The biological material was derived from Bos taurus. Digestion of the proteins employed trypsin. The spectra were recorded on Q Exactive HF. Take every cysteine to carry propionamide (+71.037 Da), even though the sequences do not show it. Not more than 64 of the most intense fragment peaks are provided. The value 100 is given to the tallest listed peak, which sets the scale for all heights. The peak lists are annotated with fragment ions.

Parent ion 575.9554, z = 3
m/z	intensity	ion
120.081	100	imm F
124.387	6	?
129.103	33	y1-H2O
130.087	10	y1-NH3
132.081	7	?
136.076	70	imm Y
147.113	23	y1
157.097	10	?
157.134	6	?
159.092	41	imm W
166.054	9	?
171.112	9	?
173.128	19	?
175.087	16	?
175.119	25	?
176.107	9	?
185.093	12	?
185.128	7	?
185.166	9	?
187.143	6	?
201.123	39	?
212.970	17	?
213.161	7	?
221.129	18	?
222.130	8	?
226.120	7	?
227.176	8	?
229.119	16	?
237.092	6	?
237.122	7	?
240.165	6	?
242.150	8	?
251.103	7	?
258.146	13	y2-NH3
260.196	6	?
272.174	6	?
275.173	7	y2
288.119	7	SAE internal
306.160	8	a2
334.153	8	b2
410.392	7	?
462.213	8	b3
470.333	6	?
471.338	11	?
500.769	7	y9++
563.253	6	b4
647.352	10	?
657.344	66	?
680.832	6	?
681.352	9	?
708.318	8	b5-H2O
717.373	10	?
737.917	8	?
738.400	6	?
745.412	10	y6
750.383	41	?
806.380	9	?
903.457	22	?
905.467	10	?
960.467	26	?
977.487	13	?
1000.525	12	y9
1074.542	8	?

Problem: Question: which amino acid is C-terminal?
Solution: Lysine (K).

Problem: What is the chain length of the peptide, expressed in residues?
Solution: The peptide has 14 residues.

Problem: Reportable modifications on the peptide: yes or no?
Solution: No reportable modification.

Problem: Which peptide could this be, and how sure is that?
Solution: FWQTYPSAEEVLQK, probability 99%